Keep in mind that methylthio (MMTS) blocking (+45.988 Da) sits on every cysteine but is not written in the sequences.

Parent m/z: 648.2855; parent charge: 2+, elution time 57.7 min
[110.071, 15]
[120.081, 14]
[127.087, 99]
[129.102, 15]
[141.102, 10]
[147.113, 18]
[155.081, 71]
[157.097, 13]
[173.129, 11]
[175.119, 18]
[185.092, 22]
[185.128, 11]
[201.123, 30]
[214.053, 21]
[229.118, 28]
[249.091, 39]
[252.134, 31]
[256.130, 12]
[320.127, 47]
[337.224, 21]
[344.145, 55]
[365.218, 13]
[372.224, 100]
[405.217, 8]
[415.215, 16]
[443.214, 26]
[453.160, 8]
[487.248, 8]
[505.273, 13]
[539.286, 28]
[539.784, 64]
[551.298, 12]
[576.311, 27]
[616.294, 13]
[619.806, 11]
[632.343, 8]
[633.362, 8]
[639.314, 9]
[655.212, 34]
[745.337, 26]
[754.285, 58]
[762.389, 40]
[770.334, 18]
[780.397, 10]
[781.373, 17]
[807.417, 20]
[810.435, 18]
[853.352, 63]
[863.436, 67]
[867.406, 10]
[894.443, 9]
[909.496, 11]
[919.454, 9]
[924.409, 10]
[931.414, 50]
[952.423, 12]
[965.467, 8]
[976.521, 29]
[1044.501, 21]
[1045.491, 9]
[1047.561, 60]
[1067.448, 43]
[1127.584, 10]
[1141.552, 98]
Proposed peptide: VEDVVVSDECR
How sure: 99%
Mods: only the fixed ones; Formula: C51H86N14O21S2; Precursor error: +2.4 ppm; Intensity explained: 22%; Bond coverage: 7 of 10; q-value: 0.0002
Ions assigned: 175.119 -> y1, 453.160 -> y3, 655.212 -> y5, 754.285 -> y6, 853.352 -> y7, 952.423 -> y8, 1067.448 -> y9, 229.118 -> b2, 344.145 -> b3, 443.214 -> b4, 201.123 -> a2
Probably co-isolated: GPPLWEEDPGAK (2+), giving 147.113 -> y1, 155.081 -> b2, 252.134 -> b3, 365.218 -> b4, 372.224 -> y4, 487.248 -> y5, 551.298 -> b5, 616.294 -> y6, 745.337 -> y7, 924.409 -> b8, 931.414 -> y8, 1044.501 -> y9, 1141.552 -> y10

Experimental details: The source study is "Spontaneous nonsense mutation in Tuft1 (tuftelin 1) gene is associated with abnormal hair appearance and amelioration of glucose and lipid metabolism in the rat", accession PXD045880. Material from Rattus norvegicus was analysed. Sample conditions: strain: BXH6 recombinant inbred; material: liver; genotype: wild type. The protease used was trypsin. The instrument was Orbitrap Exploris 480, and the fragmentation method was HCD.